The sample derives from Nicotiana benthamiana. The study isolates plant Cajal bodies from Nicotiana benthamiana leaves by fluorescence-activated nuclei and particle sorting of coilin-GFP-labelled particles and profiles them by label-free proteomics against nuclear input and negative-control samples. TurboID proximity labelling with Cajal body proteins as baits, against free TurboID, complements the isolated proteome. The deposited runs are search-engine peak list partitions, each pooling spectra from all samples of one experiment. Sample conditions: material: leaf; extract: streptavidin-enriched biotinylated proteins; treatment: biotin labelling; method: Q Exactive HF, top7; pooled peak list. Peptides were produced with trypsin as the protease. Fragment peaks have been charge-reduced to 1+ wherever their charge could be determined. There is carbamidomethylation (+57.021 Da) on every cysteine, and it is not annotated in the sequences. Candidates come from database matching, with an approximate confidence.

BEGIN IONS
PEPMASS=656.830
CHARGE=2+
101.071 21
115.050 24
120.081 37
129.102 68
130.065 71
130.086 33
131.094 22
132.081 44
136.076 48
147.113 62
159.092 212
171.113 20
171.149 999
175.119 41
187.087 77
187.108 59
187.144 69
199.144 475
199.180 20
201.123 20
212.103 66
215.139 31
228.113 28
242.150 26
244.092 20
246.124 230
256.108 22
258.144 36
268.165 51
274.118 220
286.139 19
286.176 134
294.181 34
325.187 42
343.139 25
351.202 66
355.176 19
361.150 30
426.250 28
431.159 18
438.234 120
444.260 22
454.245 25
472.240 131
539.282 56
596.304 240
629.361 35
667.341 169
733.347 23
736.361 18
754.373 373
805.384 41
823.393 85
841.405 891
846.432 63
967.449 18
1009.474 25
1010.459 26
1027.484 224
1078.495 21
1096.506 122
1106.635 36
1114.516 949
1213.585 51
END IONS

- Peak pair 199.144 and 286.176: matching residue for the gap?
  Between the peaks lies a gap of 87.032, matching serine (S), for which the residue mass is 87.032.

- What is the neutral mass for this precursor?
  The value is 1311.645 Da, the product of (m/z − 1.00728) and 2.

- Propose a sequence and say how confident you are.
  * VVSWSSAGTSGFK: 0.99

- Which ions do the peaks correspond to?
  Imm-F 120.081; y1-H2O+ 129.102; y1-NH3+ 130.086; y1+ 147.113; Imm-W 159.092; a2+ 171.149; int(VS) 187.108; b2+ 199.144; int(SW-CO) 246.124; int(SW-H2O) 256.108; b3-H2O+ 268.165; int(SW) 274.118; b3+ 286.176; y2+ 294.181; int(SWS-H2O) 343.139; y3+ 351.202; int(SWS) 361.150; y4+ 438.234; b4-H2O+ 454.245; y5+ 539.282; y6+ 596.304; y7+ 667.341; y8-H2O+ 736.361; y8+ 754.373; y9-H2O+ 823.393; y9+ 841.405; y10-H2O+ 1009.474; y10-NH3+ 1010.459; y10+ 1027.484; y11-H2O+ 1096.506; y11+ 1114.516; y12+ 1213.585

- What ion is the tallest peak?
  The ion a2+ gives the peak at m/z 171.149; it corresponds to the first 2 residues (VV), charge 1+, minus CO.

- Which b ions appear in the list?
  b2 and b3.